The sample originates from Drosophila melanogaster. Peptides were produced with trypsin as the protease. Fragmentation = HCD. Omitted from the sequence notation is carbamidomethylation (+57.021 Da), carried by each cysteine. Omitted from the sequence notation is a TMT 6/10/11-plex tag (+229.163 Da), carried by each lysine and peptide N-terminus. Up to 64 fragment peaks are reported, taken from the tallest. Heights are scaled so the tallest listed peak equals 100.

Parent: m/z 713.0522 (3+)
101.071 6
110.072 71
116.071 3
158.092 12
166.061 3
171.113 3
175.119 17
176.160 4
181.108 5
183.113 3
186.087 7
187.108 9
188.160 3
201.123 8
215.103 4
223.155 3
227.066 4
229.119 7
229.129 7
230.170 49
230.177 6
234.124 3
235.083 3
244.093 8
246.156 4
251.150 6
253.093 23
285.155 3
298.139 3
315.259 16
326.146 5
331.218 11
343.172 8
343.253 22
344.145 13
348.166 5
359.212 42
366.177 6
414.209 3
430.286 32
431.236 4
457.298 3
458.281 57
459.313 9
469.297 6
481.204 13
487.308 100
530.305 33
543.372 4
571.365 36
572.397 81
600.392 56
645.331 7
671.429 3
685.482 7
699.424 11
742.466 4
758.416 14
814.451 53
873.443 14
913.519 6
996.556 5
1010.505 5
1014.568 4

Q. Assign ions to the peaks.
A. 175.119 [y1], 246.156 [y2], 431.236 [y4], 530.305 [y5], 645.331 [y6], 758.416 [y7], 873.443 [y8], 1010.505 [y9], 359.212 [b1], 458.281 [b2], 571.365 [b3], 699.424 [b4], 814.451 [b5], 913.519 [b6], 1014.568 [b7], 158.092 [y1-NH3], 229.129 [y2-NH3], 343.172 [y3-NH3], 414.209 [y4-NH3], 996.556 [b7-H2O], 331.218 [a1], 430.286 [a2], 543.372 [a3], 671.429 [a4], 171.113 [internal-VA], 183.113 [internal-VT-H2O], 186.087 [internal-AN], 187.108 [internal-DV-CO], 201.123 [internal-VT], 215.103 [internal-DV], 223.155 [internal-LH-CO], 229.119 [internal-DL], 244.093 [internal-QD], 251.150 [internal-LH], 253.093 [internal-HD], 285.155 [internal-VAN], 344.145 [internal-DLD], 366.177 [internal-LHD], 481.204 [internal-HDLD], 101.071 [immonium Q], 110.072 [immonium H], 230.170 [whole tag]

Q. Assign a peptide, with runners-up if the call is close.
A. EVIQDVTLHDLDVANAR 99%